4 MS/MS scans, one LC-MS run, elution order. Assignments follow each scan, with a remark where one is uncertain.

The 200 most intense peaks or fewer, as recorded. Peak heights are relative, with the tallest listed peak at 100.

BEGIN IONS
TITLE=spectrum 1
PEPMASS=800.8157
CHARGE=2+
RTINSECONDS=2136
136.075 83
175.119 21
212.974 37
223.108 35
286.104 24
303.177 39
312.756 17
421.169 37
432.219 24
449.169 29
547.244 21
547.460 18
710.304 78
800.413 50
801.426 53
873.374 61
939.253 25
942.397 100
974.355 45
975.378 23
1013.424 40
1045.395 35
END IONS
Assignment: no peptide assigned
Measured neutral mass: 1599.617 Da

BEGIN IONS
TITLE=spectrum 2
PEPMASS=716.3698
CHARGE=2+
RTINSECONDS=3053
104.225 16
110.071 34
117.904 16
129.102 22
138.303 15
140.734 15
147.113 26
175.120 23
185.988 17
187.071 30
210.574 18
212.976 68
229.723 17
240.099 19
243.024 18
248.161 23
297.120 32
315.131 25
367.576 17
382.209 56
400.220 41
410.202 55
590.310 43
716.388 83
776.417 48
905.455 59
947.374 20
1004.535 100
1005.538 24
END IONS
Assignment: none found
Measured neutral mass: 1430.725 Da

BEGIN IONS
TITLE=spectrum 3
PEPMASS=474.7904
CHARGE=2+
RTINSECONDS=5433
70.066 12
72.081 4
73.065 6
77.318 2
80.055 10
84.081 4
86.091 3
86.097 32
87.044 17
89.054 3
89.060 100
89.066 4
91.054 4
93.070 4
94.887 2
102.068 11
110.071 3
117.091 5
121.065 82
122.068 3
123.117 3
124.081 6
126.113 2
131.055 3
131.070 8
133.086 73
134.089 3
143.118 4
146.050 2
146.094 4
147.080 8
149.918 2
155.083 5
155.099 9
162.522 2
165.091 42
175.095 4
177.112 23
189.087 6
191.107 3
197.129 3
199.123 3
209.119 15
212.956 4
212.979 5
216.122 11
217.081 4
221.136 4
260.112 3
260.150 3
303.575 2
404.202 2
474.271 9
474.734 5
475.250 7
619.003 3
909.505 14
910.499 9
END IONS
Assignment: no peptide assigned
Measured neutral mass: 947.566 Da

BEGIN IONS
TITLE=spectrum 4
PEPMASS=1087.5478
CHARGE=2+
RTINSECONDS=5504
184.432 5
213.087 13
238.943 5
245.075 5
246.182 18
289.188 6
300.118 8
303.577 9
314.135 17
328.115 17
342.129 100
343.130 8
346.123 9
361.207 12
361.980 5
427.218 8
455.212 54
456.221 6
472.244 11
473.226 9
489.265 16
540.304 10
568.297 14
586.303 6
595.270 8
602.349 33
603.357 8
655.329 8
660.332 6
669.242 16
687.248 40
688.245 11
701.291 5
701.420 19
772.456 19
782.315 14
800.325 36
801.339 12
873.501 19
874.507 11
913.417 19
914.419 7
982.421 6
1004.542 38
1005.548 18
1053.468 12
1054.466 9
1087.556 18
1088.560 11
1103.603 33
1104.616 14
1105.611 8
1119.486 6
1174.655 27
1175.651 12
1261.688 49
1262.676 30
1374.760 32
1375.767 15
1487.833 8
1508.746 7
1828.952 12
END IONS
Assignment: unidentified
Measured neutral mass: 2173.081 Da

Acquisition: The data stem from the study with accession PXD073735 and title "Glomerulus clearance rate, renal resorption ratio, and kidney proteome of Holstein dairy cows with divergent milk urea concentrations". Material from Bos taurus was analysed. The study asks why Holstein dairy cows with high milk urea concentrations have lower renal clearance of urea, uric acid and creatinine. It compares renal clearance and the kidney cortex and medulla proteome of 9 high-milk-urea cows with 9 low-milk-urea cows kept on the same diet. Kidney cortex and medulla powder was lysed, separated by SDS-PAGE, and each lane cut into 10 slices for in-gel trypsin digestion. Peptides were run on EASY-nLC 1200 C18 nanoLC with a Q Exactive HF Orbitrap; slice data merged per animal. Recorded for this sample: strain: German Holstein; material: kidney cortex and medulla; medium: total mixed ration, 15% crude protein. Protein digestion was performed with trypsin. The measurements were made on Q Exactive HF.